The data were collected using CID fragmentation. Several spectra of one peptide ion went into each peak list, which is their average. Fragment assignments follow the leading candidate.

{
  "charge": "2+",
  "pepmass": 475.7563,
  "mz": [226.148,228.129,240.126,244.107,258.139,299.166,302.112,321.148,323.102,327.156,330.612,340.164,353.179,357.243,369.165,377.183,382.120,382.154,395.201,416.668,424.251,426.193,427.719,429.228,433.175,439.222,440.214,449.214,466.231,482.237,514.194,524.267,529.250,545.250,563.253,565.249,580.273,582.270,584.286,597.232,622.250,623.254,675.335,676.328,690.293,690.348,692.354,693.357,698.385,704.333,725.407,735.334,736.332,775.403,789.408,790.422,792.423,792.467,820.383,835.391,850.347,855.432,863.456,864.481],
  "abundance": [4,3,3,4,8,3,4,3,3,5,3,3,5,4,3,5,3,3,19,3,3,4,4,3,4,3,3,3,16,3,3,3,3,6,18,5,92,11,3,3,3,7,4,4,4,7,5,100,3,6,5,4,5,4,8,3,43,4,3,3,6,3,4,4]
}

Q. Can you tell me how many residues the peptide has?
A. It contains 9 residues.

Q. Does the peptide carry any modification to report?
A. Negative.

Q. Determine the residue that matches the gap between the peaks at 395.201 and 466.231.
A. The observed gap, 71.030, agrees with the residue mass of alanine (A), 71.037.

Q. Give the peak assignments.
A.
internal LN	228.129
b3-H2O	240.126
b3	258.139
internal LNA	299.166
y2-NH3	321.148
y3-H2O	377.183
y3	395.201
y4-NH3	449.214
y4	466.231
y5-NH3	563.253
y5	580.273
y6-NH3	676.328
y6	693.357
y7-NH3	775.403
y7	792.423
y8	863.456

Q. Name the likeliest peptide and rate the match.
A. SAVLNAGYR
How sure: 99%

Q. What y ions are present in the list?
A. y3, y4, y5, y6, y7 and y8.

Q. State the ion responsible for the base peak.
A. The ion at m/z 693.357 is y6, corresponding to the last 6 residues (LNAGYR), charge 1+.

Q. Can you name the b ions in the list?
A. b3.